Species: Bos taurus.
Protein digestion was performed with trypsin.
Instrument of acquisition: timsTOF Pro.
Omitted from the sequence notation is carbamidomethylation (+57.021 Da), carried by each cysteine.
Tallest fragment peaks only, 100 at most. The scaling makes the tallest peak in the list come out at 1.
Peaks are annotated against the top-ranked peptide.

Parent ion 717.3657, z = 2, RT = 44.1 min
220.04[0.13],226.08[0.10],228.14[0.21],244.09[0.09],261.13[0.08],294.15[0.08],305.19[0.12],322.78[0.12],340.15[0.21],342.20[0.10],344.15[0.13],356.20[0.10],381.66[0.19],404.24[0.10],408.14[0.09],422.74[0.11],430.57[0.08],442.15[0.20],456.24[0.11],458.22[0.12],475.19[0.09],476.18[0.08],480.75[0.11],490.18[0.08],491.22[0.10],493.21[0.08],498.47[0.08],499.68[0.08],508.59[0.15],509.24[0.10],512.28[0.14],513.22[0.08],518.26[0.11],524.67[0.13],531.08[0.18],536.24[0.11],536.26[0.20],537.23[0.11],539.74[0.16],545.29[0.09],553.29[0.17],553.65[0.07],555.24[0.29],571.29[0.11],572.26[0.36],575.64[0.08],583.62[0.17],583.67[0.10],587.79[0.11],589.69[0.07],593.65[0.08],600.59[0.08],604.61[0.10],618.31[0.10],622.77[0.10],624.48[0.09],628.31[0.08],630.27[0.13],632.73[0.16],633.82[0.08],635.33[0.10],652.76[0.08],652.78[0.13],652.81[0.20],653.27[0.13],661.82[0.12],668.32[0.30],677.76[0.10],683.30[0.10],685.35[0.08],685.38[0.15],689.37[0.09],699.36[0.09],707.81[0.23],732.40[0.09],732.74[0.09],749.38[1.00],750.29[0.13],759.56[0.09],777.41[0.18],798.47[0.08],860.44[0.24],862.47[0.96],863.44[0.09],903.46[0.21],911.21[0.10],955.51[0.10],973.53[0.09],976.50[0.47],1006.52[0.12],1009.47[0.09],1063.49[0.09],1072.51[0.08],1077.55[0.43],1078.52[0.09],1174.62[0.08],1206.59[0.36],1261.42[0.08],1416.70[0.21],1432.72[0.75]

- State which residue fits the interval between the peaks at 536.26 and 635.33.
  Gap 99.07: valine (V), residue mass 99.07.

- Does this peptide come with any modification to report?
  Yes, this peptide carries oxidation on M11.

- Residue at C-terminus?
  Lysine, K.

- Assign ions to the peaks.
  - y2, 294.15
- y4, 536.26
- y5, 635.33
- y6, 749.38
- y7, 862.47
- y8, 976.50
- y9, 1077.55
- y10, 1206.59
- b2, 228.14
- b4, 458.22
- b5, 572.26
- b6, 685.35
- y4-18, 518.26
- y5-17, 618.31
- y6-64, 685.38
- y7-64, 798.47
- y7-18(2+), 422.74
- b3-17, 340.15
- b5-17, 555.24
- b6-17, 668.32
- b9-18, 1009.47
- internal VEL, 342.20

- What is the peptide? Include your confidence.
  LNETNLNVELM(ox)K (prob. 0.99)

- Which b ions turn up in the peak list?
  b2, b4, b5 and b6.

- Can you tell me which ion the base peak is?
  m/z 749.38: y6, the last 6 residues (NVELMK), charge 1+.

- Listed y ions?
  y2, y4, y5, y6, y7, y8, y9 and y10.

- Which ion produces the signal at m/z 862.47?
  The peak at m/z 862.47 comes from y7, that is, the last 7 residues (LNVELMK), charge 1+.